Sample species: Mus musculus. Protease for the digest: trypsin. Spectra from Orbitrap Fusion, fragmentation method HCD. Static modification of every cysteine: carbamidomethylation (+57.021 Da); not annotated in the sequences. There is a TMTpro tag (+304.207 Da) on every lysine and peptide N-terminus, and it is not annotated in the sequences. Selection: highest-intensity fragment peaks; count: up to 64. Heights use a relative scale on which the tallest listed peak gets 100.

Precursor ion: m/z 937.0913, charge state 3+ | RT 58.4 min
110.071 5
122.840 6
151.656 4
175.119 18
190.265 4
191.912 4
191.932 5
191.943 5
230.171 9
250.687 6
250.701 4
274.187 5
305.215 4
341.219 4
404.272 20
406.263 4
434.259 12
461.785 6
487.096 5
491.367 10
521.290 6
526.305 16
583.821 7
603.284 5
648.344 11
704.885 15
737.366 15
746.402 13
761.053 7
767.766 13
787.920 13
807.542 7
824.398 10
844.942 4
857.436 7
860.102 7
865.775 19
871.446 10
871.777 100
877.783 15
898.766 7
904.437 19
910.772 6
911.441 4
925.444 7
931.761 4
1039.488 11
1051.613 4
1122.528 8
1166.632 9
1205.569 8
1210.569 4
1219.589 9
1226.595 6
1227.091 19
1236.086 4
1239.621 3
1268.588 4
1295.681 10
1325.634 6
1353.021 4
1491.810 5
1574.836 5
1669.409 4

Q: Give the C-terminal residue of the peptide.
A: Arginine, symbol R.

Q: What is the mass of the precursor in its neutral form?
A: It is 2808.252 Da, since (m/z − 1.00728) × 3 gives that value.

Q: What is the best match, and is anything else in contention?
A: ESSESTNT(+79.97)T(+79.97)IEDEDTKVR - 0.98

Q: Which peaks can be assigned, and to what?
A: 175.12 = y1, 274.19 = y2, 807.54 = y4, 404.27 = y4^2+, 461.79 = y5^2+, 1051.61 = y6, 526.31 = y6^2+, 1166.63 = y7, 583.82 = y7^2+, 1295.68 = y8, 648.34 = y8^2+, 704.89 = y9^2+, 434.26 = b1, 521.29 = b2, 737.37 = b4, 824.40 = b5, 925.44 = b6, 1039.49 = b7, 1491.81 = y10-H3PO4, 746.40 = y10-H3PO4^2+, 1122.53 = b8-H3PO4, 406.26 = a1, 904.44 = p-H3PO4^3+, 305.22 = cleaved tag

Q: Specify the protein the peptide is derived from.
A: Calcium/calmodulin-dependent protein kinase type II subunit alpha (Camk2a, P11798), residues 329 to 346.

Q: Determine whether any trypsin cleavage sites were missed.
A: The peptide has 1, after K16.